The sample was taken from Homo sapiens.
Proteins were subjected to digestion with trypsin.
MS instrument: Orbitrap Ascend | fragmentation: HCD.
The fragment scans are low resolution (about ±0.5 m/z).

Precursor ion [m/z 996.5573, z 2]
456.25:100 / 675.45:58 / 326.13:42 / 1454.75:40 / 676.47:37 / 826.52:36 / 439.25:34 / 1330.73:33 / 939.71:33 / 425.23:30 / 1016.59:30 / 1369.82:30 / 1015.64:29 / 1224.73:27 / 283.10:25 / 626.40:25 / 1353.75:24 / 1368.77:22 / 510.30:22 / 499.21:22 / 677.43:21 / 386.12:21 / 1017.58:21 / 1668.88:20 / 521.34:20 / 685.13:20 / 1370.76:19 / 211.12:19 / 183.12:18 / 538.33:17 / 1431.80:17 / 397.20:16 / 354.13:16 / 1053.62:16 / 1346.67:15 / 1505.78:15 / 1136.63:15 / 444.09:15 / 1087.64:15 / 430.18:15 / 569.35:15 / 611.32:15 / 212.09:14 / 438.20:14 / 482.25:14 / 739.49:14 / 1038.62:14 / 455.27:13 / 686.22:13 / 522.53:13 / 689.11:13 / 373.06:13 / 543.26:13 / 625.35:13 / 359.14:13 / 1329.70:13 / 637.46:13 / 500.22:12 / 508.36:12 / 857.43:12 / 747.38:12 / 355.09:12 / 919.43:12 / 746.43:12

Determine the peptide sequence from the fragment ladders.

The precursor m/z of 996.5573 at charge 2+ translates to a neutral mass of 1991.100 Da.

y fragments, read from the C-terminus, starting with one water and one proton (19.018):
y(n) 359.14: +340.12 = a gap of unknown composition
y(n) 456.25: +97.11 = P
y(n) 569.35: +113.10 = L/I
y(n) 626.40: +57.05 = G
y(n) 739.49: +113.09 = L/I
y(n) 826.52: +87.03 = S
y(n) 939.71: +113.19 = L/I
y(n) 1038.62: +98.91 = V
y(n) 1224.73: +186.11 = possibly W, or A + D, or E + G, or S + V
y(n) 1353.75: +129.02 = E
y(n) 1454.75: +101.00 = T
y(n) 1668.88: +214.13 = possibly D + V, or L/I + T
From the final y ion to the full peptide (MH+): 323.23 = possibly C(+57.02) + Y, or H + W

With a proton (1.007) as the starting point, the b ladder from the N-terminus reads:
b2 211.12: +210.11 = possibly L/I + P
b4 439.25: +228.13 = possibly D + L/I, or E + V, or M + P, or N + N
b5 538.33: +99.08 = V
b(n) 1053.62: +515.29 = a gap of unknown composition

b 211.12 plus y 1668.88 differs from the neutral mass plus two protons by 113.11 = L/I
b 439.25 plus y 1668.88 differs from the neutral mass plus two protons by 115.02 = D

Together the steps give <210.11>LDVTE<186.11>VLSLGLP<340.12>, with each open stretch written as its mass. L is written for L/I.

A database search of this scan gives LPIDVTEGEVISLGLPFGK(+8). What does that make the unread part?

LP weighs 210.137, for the gap of 210.11.
GE weighs 186.064, for the gap of 186.11.
FGK(+8) weighs 340.199, for the gap of 340.12.
The peptide's calculated mass is 1991.107 Da.

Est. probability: 99%
Fragment matches: a2+ (183.12), b2+ (211.12), y3+ (359.14), y4-H2O+ (438.20), b4+ (439.25), y4+ (456.25), a5+ (510.30), b5-NH3+ (521.34), b5+ (538.33), y5+ (569.35), a6+ (611.32), y6+ (626.40), y7+ (739.49), y8+ (826.52), y9+ (939.71), y10+ (1038.62), b10+ (1053.62), y12+ (1224.73), y13+ (1353.75), y14+ (1454.75), y16+ (1668.88)